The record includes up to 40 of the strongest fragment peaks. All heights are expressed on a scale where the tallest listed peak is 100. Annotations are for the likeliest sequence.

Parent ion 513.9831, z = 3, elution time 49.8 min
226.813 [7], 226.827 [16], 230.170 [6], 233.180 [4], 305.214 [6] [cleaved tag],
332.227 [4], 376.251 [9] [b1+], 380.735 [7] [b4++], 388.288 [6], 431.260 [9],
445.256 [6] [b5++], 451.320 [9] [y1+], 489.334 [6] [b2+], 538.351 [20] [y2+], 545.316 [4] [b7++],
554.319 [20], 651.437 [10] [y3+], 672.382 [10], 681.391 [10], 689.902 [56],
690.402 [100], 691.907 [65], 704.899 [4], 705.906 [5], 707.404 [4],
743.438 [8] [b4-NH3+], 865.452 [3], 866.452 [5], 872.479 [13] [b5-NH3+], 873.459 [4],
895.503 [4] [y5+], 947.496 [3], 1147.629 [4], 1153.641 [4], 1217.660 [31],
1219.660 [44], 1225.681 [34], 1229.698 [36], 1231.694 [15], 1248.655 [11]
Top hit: (tmtpro)-AIRDELSK(tmtpro) (0.99)
Mods: a TMTpro tag on the N-terminus and a TMTpro tag on K8
Molecular formula: C55[13C]14H120N14[15N]4O20
Explained intensity: 16%
Backbone bonds with an ion: 7 of 7
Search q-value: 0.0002
Organism: Bdellovibrio bacteriovorus
Precursor neutral mass: 1538.927 Da
Order not shown by the fragments: none

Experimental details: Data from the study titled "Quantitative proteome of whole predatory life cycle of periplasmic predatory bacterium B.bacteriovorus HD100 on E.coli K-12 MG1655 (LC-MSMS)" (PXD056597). Sampled organism(s): Bdellovibrio bacteriovorus HD100. Sample details: strain: HD100 and K-12 MG1655; material: cell pellet; genotype: wild type; medium: Ca/HEPES buffer. The protein sample was treated with trypsin for digestion. The measurements were made on Orbitrap Fusion Lumos.